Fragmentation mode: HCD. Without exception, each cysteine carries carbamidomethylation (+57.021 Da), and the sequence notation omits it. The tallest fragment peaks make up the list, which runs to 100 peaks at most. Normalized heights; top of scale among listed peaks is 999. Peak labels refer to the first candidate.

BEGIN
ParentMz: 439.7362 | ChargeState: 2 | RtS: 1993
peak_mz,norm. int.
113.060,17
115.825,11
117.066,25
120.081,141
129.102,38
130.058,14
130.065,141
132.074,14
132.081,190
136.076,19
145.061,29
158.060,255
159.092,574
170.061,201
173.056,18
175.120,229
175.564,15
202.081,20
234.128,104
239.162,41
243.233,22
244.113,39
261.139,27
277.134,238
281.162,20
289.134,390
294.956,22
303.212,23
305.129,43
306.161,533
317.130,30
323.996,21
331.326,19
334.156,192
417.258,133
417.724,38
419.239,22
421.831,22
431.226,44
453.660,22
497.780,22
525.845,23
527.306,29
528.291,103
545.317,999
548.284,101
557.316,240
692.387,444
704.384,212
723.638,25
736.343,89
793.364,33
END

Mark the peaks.
175.120 y1 +R | 303.212 y2 +K | 417.258 y3 +N | 545.317 y4 +Q | 692.387 y5 +F | 334.156 b2 +WF | 527.306 y4-H2O | 528.291 y4-NH3 | 306.161 a2 | 431.226 parent-NH3++ | 120.081 immonium F | 159.092 immonium W

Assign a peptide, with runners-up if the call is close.
#1 WFQNKR | firm, 99%

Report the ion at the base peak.
The signal at m/z 545.317 is annotated y4: the last 4 residues (QNKR), charge 1+.

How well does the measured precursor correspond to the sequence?
Calc. m/z 439.7352, error +2.2 ppm.